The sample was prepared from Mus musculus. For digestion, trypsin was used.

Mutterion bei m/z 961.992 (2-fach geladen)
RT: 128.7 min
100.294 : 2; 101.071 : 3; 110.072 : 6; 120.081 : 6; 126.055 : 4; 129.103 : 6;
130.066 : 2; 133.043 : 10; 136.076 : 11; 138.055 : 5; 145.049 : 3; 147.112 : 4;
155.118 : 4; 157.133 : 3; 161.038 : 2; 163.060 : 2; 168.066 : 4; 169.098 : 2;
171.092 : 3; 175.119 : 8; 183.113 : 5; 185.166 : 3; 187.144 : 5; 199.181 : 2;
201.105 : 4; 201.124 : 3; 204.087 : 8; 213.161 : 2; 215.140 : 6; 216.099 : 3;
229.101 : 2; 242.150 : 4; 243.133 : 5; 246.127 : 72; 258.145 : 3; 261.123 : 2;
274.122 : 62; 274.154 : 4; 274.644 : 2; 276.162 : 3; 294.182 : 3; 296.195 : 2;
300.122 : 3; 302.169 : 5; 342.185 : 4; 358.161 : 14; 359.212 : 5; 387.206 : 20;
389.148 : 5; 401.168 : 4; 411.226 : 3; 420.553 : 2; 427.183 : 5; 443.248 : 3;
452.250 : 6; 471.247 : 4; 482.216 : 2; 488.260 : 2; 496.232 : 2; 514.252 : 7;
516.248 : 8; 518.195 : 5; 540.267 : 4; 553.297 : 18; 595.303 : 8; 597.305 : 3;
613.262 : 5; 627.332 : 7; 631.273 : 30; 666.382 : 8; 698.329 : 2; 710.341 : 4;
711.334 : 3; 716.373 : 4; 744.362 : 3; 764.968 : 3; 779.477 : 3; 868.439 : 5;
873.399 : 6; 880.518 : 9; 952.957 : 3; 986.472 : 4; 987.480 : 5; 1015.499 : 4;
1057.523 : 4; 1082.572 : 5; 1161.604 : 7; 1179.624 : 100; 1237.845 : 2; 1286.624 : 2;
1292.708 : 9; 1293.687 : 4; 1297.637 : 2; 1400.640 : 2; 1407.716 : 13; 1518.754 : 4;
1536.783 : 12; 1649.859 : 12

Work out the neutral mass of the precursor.
Computed: 1921.969 Da. Method: (m/z − 1.00728) × 2.

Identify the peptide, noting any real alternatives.
#1 C(+57.02)IIEDIPSDTLITGTFK 99%

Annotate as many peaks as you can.
120.08 = imm(F) | 129.10 = y1-H2O | 133.04 = a1 | 147.11 = y1 | 187.14 = int(TL-CO) | 215.14 = int(TL) | 243.13 = int(IE) | 246.13 = a2 | 274.12 = b2 | 294.18 = y2 | 358.16 = int(IED) | 359.21 = a3 | 387.21 = b3 | 401.17 = int(PSDT) | 443.25 = int(DTLI) | 452.25 = y4 | 471.25 = int(IIED) | 514.25 = int(PSDTL) | 516.25 = b4 | 553.30 = y5 | 613.26 = b5-H2O | 627.33 = int(PSDTLI) | 631.27 = b5 | 666.38 = y6 | 744.36 = b6 | 880.52 = y8 | 1082.57 = y10 | 1161.60 = y11-H2O | 1179.62 = y11 | 1292.71 = y12 | 1518.75 = y14-H2O | 1536.78 = y14 | 1649.86 = y15

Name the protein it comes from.
Transmembrane emp24 domain-containing protein 11 (Tmed11, Q9D2R4), residues 29 to 45.